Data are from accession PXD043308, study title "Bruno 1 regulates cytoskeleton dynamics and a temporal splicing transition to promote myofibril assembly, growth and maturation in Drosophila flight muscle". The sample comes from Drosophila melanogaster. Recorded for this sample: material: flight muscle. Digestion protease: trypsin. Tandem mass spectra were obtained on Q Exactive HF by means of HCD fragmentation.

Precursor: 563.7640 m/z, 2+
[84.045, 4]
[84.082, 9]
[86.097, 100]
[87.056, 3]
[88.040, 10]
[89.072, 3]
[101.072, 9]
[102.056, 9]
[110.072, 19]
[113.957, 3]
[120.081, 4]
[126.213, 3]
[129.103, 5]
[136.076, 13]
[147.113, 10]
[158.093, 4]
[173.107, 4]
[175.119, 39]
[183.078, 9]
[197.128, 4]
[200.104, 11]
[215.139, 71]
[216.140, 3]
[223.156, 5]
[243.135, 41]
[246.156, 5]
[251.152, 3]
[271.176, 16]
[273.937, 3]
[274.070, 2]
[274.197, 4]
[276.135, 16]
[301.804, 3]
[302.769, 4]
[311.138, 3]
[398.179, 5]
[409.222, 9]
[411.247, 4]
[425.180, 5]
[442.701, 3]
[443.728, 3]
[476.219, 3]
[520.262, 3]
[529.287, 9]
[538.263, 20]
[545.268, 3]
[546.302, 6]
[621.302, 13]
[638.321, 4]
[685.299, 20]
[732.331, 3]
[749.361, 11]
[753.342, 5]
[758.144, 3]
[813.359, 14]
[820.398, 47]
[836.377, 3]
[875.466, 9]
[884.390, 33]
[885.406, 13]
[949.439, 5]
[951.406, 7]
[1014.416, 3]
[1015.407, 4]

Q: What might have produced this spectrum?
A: LEAQM(+15.99)EYAR, 0.99

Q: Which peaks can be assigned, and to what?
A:
imm. E-H2O 84.05
imm. L/I 86.10
imm. Q 101.07
imm. E 102.06
imm. Y 136.08
y(1)-NH3 158.09
y(1) 175.12
internal AQ 200.10
a(2) 215.14
b(2) 243.14
y(2) 246.16
y(6)-H2O 2+ 398.18
y(3) 409.22
y(7) 2+ 442.70
y(4) 538.26
y(5)-CH4SO 621.30
y(5) 685.30
y(6)-CH4SO 749.36
y(6) 813.36
y(7)-CH4SO 820.40
y(7) 884.39
y(8)-CH4SO 949.44

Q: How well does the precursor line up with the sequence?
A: Compared with the calculated m/z (563.7635), the error amounts to +0.9 ppm.

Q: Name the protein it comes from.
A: Protein no-on-transient A (nonA, Q04047), residues 525 to 533; it is shared, with other genes numbering 2.

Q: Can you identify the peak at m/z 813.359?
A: The identity of the m/z 813.359 peak is y(6): the last 6 residues (QMEYAR), charge 1+.